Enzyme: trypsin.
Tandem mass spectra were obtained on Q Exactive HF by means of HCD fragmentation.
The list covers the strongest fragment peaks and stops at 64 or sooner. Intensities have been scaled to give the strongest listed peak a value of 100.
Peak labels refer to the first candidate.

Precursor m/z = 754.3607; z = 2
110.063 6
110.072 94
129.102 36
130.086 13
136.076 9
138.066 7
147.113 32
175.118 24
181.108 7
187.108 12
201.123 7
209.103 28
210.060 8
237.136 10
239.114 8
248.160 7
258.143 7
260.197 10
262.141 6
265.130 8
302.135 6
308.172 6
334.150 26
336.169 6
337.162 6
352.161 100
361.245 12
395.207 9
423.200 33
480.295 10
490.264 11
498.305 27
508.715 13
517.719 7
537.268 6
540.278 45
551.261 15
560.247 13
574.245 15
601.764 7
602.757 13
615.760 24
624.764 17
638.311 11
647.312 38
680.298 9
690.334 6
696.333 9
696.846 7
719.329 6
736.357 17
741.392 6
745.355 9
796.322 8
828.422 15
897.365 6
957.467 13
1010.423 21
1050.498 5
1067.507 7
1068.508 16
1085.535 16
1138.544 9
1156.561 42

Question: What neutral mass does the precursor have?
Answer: Neutral mass = 2 × (m/z − 1.00728) = 1506.707 Da.

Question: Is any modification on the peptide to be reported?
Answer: No, nothing to report.

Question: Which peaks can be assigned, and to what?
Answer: 147.113 [y(1) +K], 260.197 [y(2) +L], 361.245 [y(3) +T], 498.305 [y(4) +H], 741.392 [y(7) +GAD], 828.422 [y(8) +S], 957.467 [y(9) +E], 1085.535 [y(10) +Q], 1156.561 [y(11) +A], 647.312 [y(12)(2+) +H], 696.846 [y(13)(2+) +V], 352.161 [b(3) +DVH], 423.200 [b(4) +A], 551.261 [b(5) +Q], 680.298 [b(6) +E], 1010.423 [b(10)], 574.245 [b(11)(2+) +H], 624.764 [b(12)(2+) +T], 129.102 [y(1)-H2O], 130.086 [y(1)-NH3], 480.295 [y(4)-H2O], 1067.507 [y(10)-H2O], 1068.508 [y(10)-NH3], 1138.544 [y(11)-H2O], 638.311 [y(12)-H2O(2+)], 334.150 [b(3)-H2O], 615.760 [b(12)-H2O(2+)], 187.108 [a(2)], 395.207 [a(4)], 745.355 [prec-H2O(2+)], 181.108 [internal HA-CO], 209.103 [internal HA], 237.136 [internal VH], 239.114 [internal HT], 308.172 [internal VHA], 337.162 [internal HAQ], 110.072 [immonium H]

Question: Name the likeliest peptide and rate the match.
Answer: DVHAQESGADHTLK (confident, 99%)

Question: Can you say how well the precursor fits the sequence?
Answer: theoretical_mz=754.3604; error=+0.4 ppm.

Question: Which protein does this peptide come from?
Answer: Thyroglobulin type-1 domain-containing protein (test-1, O44466, Caenorhabditis elegans), residues 58 to 71.

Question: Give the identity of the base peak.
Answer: m/z 352.161 is b(3): the first 3 residues (DVH), charge 1+.